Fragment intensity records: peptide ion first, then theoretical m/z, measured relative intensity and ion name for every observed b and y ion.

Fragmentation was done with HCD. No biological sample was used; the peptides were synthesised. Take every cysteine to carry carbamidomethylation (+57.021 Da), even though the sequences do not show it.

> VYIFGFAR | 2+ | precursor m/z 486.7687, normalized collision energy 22
246.16 10 <y2+>
263.14 890 <b2+>
355.70 140 <y6++>
376.22 210 <b3+>
393.22 30 <y3+>
437.23 50 <y7++>
450.25 330 <y4+>
523.29 20 <b4+>
597.31 810 <y5+>
710.40 1000 <y6+>
873.46 120 <y7+>

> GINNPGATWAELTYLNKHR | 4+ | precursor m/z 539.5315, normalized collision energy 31
171.11 1000 <b2+>
175.12 240 <y1+>
285.16 101 <b3+>
311.18 38 <y7+++>
312.18 152 <y2+>
334.20 25 <y5++>
399.20 101 <b4+>
415.74 114 <y6++>
440.27 51 <y3+>
466.26 316 <y7++>
522.80 316 <y8++>
554.32 253 <y4+>
586.31 240 <y15+++>
587.32 506 <y9++>
622.84 899 <y10++>
624.31 190 <b7+>
667.40 215 <y5+>
715.88 367 <y11++>
725.36 127 <b8+>
766.40 240 <y12++>
801.92 89 <y13++>
830.46 329 <y6+>
878.96 266 <y15++>
931.51 506 <y7+>
1044.59 114 <y8+>
1244.67 38 <y10+>

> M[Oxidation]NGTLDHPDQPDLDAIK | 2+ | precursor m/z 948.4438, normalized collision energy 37
147.11 1000 <y1+>
260.20 480 <y2+>
262.09 370 <b2+>
319.11 160 <b3+>
331.23 450 <y3+>
420.15 150 <b4+>
446.26 290 <y4+>
533.24 50 <b5+>
559.34 390 <y5+>
563.24 80 <b10++>
624.81 70 <y11++>
648.27 150 <b6+>
669.27 90 <b12++>
771.42 530 <y7+>
785.32 290 <b7+>
817.90 60 <y15++>
874.93 50 <y16++>
899.48 90 <y8+>
997.40 160 <b9+>
1014.51 90 <y9+>
1111.56 800 <y10+>
1125.46 210 <b10+>
1248.62 170 <y11+>
1337.54 110 <b12+>
1363.65 80 <y12+>